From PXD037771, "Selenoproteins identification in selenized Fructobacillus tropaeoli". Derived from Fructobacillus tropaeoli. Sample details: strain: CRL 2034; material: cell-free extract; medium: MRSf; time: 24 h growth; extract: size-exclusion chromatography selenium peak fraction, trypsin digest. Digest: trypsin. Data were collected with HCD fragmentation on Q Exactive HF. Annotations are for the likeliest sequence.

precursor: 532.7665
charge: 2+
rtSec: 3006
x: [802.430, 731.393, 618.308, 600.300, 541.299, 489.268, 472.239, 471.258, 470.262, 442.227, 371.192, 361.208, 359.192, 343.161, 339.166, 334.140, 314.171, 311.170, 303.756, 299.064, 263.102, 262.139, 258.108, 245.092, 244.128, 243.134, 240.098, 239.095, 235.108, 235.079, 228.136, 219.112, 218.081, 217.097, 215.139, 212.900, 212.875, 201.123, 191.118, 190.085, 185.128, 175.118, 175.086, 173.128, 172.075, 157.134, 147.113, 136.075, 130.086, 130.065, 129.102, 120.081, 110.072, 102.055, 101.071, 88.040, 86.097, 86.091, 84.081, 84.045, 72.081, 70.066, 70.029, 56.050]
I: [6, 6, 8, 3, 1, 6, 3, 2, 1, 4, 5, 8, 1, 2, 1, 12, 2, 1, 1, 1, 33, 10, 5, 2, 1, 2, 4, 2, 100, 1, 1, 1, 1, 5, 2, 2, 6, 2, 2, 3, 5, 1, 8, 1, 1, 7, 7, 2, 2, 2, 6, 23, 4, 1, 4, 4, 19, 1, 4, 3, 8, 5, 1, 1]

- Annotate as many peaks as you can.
  147.11,y1
262.14,y2
361.21,y3
489.27,y4
618.31,y5
731.39,y6
802.43,y7
263.10,b2
334.14,b3
129.10,y1-H2O
130.09,y1-NH3
244.13,y2-H2O
471.26,y4-H2O
472.24,y4-NH3
600.30,y5-H2O
245.09,b2-H2O
88.04,a1
235.11,a2
157.13,internal AL-CO
185.13,internal AL
191.12,internal FA-CO
215.14,internal LE-CO
219.11,internal FA
228.14,internal QV
240.10,internal EQ-H2O
243.13,internal LE
258.11,internal EQ
314.17,internal ALE
343.16,internal QVD
371.19,internal LEQ
442.23,internal ALEQ
470.26,internal LEQV
72.08,immonium V
84.05,immonium E-H2O
84.08,immonium K-NH3
86.10,immonium L/I
101.07,immonium Q
102.06,immonium E
120.08,immonium F

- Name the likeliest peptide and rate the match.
  1. DFALEQVDK [99%]

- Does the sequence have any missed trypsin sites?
  The peptide contains none.

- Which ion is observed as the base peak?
  The peak at m/z 235.108 is the ion a2, which here means the first 2 residues (DF), charge 1+, minus CO.

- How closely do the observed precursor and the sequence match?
  The theoretical m/z is 532.7666, which gives an error of -0.1 ppm.

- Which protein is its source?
  Isoleucine--tRNA ligase (ileS, A0A3F3H804), residues 126 to 134.